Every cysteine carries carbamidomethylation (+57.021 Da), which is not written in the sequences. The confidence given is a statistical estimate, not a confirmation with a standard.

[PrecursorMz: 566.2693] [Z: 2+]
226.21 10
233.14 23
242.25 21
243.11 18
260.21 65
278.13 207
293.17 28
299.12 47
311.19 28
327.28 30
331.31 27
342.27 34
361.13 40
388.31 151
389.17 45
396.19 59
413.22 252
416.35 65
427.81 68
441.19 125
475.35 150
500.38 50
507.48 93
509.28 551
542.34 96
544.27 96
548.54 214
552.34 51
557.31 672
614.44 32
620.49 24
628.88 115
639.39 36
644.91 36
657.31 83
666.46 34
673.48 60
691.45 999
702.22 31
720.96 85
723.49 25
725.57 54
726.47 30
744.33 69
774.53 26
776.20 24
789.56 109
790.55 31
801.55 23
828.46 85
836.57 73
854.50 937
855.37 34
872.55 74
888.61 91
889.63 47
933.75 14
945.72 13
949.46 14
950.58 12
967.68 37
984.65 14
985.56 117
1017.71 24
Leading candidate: GGYYESSGALK
Confidence: 99%
Elemental formula: C50H74N12O18 | Calculated monoisotopic mass: 1130.5244 Da | Error: -0.3 ppm | Share of listed intensity explained: 71% | Backbone bonds with an ion: 7 of 10 | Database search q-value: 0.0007 | Protein: Glucose-6-phosphate 1-dehydrogenase (zwf, A0A0H3KGM7) | Neutral mass: 1130.524 Da | Order not shown by the fragments: E5-S6, A9-L10
Explained peaks:
  331.31 y3
  388.31 y4
  475.35 y5
  691.45 y7
  854.50 y8
  427.81 y8(2+)
  509.28 y9(2+)
  278.13 b3
  441.19 b4
  657.31 b6
  744.33 b7
  985.56 b10
  242.25 y2-H2O
  544.27 y6-H2O
  673.48 y7-H2O
  836.57 y8-H2O
  552.34 b5-H2O
  639.39 b6-H2O
  413.22 a4
  557.31 precursor-H2O(2+)
  389.17 y4 M+1
  855.37 y8 M+1

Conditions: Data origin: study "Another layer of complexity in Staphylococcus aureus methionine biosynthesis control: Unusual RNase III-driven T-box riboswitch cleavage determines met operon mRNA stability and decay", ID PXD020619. Origin (species): Staphylococcus aureus subsp. aureus str. Newman. Glass-bead lysis, TCEP reduction, iodoacetamide alkylation, tryptic in-solution digest, C18 ZipTip desalting; nanoLC (20 cm C18, 180 min acetonitrile gradient) on Orbitrap Elite/Velos Pro, full scan at 60,000 resolution, top-20 CID MS/MS in ion trap. Experimental condition: strain: Newman; material: cells; medium: chemically defined medium without methionine; treatment: methionine addition after methionine deprivation; dose: 10 mM methionine. Proteolysis: trypsin. Fragment m/z values are accurate only to about 0.5.